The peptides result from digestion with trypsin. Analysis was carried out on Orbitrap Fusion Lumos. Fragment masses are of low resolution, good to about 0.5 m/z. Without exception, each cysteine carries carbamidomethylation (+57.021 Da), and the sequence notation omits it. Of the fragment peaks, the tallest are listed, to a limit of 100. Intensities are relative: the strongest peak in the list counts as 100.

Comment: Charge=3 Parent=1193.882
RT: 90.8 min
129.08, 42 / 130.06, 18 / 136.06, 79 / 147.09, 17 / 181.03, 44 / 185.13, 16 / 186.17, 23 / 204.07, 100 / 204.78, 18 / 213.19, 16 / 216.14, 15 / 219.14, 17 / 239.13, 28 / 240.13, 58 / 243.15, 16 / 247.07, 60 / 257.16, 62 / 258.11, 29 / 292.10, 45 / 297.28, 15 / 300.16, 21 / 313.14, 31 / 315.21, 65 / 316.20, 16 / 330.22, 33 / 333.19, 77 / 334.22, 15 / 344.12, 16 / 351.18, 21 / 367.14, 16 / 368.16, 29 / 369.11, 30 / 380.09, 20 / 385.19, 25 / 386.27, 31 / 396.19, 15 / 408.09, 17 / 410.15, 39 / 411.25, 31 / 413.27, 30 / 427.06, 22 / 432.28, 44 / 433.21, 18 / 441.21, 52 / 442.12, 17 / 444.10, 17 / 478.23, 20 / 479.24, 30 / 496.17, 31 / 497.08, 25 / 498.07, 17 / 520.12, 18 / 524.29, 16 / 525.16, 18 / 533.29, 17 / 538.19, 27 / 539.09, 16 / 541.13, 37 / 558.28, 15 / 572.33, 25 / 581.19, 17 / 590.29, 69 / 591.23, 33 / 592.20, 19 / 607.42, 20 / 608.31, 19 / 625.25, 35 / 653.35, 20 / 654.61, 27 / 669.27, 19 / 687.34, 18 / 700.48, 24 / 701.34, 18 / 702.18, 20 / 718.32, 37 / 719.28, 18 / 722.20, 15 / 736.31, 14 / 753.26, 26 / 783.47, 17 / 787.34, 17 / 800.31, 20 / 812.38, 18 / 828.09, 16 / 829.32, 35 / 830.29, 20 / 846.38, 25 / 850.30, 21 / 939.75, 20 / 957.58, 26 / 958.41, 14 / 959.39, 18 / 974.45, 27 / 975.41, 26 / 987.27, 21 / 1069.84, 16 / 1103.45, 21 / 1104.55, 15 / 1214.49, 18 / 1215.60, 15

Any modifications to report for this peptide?
No, there is none to report.

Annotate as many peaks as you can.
{"y1 +K": 147.09, "y2 +G": 204.07, "y3 +E": 333.19, "y4 +V": 432.28, "y5 +T": 533.29, "y6 +G": 590.29, "y7 +Q": 718.32, "y8 +Q": 846.38, "y9 +Q": 974.45, "y10 +E": 1103.45, "b2 +MD": 247.07, "b3 +Y": 410.15, "b4 +Q": 538.19, "b6 +PS": 722.20, "b7 +Q": 850.30, "y1-H2O": 129.08, "y6-H2O": 572.33, "a2": 219.14, "imm Y": 136.06, "y4 isotope": 433.21, "y6 isotope": 591.23, "y7 isotope": 719.28, "y10 isotope": 1104.55}

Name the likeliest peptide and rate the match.
MDYQPSQQPDSLQNQGFQQQQEQQQGTVEGK, probability 98%

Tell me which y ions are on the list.
y1, y2, y3, y4, y5, y6, y7, y8, y9 and y10.

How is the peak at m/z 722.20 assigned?
The signal at m/z 722.20 is annotated b6: the first 6 residues (MDYQPS), charge 1+.

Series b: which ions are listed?
b2, b3, b4, b6 and b7.